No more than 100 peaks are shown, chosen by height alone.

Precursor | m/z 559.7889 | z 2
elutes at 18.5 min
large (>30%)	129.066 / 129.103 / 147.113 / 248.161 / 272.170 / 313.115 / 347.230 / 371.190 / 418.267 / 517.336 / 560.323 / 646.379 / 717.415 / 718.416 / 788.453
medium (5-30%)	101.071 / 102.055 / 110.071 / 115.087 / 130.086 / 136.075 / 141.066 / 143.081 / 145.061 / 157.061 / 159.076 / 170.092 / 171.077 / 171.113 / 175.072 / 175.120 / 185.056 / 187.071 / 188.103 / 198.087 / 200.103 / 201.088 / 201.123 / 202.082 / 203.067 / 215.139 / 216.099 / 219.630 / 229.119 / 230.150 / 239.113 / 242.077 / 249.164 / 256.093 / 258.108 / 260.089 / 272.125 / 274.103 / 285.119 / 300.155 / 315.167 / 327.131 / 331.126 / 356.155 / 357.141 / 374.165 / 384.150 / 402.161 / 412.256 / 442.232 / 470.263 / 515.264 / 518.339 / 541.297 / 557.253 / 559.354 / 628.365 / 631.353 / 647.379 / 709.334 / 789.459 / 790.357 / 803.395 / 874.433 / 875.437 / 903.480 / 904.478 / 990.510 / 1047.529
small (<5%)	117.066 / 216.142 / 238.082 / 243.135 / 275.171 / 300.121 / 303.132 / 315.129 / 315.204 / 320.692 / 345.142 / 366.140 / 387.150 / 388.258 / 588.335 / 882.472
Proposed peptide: AGSDAAEVAVTK
Probability correct: 0.99
Mods: none
Formula: C46H79N13O19
Error: +1.5 ppm
Share of listed intensity explained: 70%
Bond coverage: 11 of 11
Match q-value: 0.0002
Precursor neutral mass: 1117.563 Da
Order not shown by the fragments: none
What each peak is:
* 147.113 = y1+
* 248.161 = y2+
* 347.230 = y3+
* 418.267 = y4+
* 517.336 = y5+
* 646.379 = y6+
* 717.415 = y7+
* 788.453 = y8+
* 903.480 = y9+
* 990.510 = y10+
* 1047.529 = y11+
* 129.066 = b2+
* 216.099 = b3+
* 331.126 = b4+
* 402.161 = b5+
* 129.103 = y1-H2O+
* 130.086 = y1-NH3+
* 230.150 = y2-H2O+
* 628.365 = y6-H2O+
* 515.264 = y11-H2O++
* 198.087 = b3-H2O+
* 313.115 = b4-H2O+
* 384.150 = b5-H2O+
* 101.071 = a2+
* 188.103 = a3+
* 303.132 = a4+
* 374.165 = a5+
* 115.087 = AA-CO internal
* 117.066 = GS-CO internal
* 143.081 = AA internal
* 145.061 = GS internal
* 159.076 = DA-CO internal
* 171.113 = VA internal
* 175.072 = SD-CO internal
* 185.056 = SD-H2O internal
* 187.071 = DA internal
* 201.088 = AE internal
* 201.123 = VT internal
* 203.067 = SD internal
* 229.119 = EV internal
* 242.077 = GSD-H2O internal
* 256.093 = SDA-H2O internal
* 258.108 = DAA internal
* 260.089 = GSD internal
* 272.125 = AAE internal
* 274.103 = SDA internal
* 345.142 = SDAA internal
* 371.190 = AAEV internal
* 387.150 = DAAE internal
* 102.055 = Imm-E
* 249.164 = y2+ M+1
* 518.339 = y5+ M+1
* 647.379 = y6+ M+1
* 718.416 = y7+ M+1
* 789.459 = y8+ M+1
* 904.478 = y9+ M+1
Looks chimeric with: LEGNNAELGAK, 2+, precursor 558.29. Ions: b2+ 243.135, y3+ 275.171, b3+ 300.155, y4+ 388.258, y6+ 588.335

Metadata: The sample was digested using trypsin. Instrument of acquisition: Q Exactive.